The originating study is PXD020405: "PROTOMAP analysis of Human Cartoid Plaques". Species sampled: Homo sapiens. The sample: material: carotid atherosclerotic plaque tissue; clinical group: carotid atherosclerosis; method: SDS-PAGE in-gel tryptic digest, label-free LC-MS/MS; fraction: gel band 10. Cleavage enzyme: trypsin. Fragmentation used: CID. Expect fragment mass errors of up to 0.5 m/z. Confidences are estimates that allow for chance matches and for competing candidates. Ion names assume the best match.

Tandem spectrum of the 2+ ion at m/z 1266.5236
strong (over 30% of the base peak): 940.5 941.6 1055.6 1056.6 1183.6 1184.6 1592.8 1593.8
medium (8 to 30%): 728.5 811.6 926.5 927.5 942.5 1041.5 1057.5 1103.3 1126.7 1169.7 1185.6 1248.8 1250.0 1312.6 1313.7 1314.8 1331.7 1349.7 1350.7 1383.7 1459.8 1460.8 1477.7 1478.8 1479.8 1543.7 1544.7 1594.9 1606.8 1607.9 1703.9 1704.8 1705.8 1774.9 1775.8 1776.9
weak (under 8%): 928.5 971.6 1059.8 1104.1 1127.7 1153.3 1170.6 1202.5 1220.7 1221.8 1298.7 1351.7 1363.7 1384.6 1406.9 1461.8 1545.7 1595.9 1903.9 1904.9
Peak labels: 728.5 y5; 940.5 y7; 1055.6 y8; 1126.7 y9; 1183.6 y10; 1312.6 y11; 1383.7 y12; 1543.7 y13; 1703.9 y14; 1774.9 y15; 1903.9 y16; 1059.8 y18++; 1103.3 y19++; 1220.7 b11; 1349.7 b12; 1406.9 b13; 1477.7 b14; 1592.8 b15; 811.6 b8-H2O; 971.6 b9-H2O; 1331.7 b12-H2O; 1459.8 b14-H2O; 941.6 y7 13C; 1056.6 y8 13C; 1127.7 y9 13C; 1184.6 y10 13C; 1221.8 b11 13C; 1313.7 y11 13C; 1350.7 b12 13C; 1384.6 y12 13C; 1460.8 b14-H2O 13C; 1478.8 b14 13C; 1544.7 y13 13C; 1593.8 b15 13C; 1704.8 y14 13C; 1775.8 y15 13C; 1904.9 y16 13C
Best candidate: EVVSLTEAC[Carbamidomethyl]C[Carbamidomethyl]AEGADPDC[Propionamide]YDTR
Reliability: 0.70
Close rivals: something unlisted [0.30]
Measured neutral mass: 2531.033 Da